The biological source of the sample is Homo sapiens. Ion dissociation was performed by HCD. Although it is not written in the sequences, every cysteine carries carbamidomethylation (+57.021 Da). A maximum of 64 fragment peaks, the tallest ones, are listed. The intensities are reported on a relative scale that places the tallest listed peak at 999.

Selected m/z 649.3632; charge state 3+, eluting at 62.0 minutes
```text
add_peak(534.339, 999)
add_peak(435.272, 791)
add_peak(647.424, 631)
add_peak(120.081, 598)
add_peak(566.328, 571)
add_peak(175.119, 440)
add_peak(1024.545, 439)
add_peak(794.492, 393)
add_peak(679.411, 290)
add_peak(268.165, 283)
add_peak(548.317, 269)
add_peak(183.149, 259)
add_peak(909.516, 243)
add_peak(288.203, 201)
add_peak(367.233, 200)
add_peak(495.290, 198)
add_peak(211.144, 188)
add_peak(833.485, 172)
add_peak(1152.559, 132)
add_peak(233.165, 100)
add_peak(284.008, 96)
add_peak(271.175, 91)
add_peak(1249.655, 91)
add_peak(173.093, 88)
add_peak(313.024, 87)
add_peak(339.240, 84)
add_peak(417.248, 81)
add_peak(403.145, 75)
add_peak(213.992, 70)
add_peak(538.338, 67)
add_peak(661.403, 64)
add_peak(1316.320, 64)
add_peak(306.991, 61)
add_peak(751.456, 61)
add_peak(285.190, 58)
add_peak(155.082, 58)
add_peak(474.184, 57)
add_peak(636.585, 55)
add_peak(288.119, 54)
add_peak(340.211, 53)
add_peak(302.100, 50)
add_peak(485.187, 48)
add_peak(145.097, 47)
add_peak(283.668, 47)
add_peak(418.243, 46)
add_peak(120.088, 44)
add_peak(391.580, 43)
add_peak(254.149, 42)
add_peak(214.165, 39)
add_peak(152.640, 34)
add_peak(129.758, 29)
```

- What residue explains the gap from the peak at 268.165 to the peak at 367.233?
  Gap of 99.068 observed, consistent with residue mass 99.068 for valine (V).

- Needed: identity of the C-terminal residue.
  Arginine, R.

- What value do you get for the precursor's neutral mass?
  Evaluating 3 × (m/z − 1.00728) gives 1945.068 Da.

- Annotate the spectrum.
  {"immonium F": 120.081, "int. AT-CO": 145.097, "int. AT-H2O": 155.082, "int. AT": 173.093, "y1": 175.119, "a2": 183.149, "b2": 211.144, "b3": 268.165, "y2-NH3": 271.175, "int. TAD": 288.119, "y2": 288.203, "int. ADD": 302.100, "a4": 339.240, "b4": 367.233, "int. TADD": 403.145, "y3-NH3": 418.243, "y3": 435.272, "b6": 495.290, "y4": 534.339, "b7-H2O": 548.317, "b7": 566.328, "y5": 647.424, "b8-H2O": 661.403, "b8": 679.411, "y6": 794.492, "b10-H2O": 833.485, "y7": 909.516, "y8": 1024.545, "y11-H2O": 1249.655}

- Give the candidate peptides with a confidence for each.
  PLGVGAALATADDFLVFLR (high)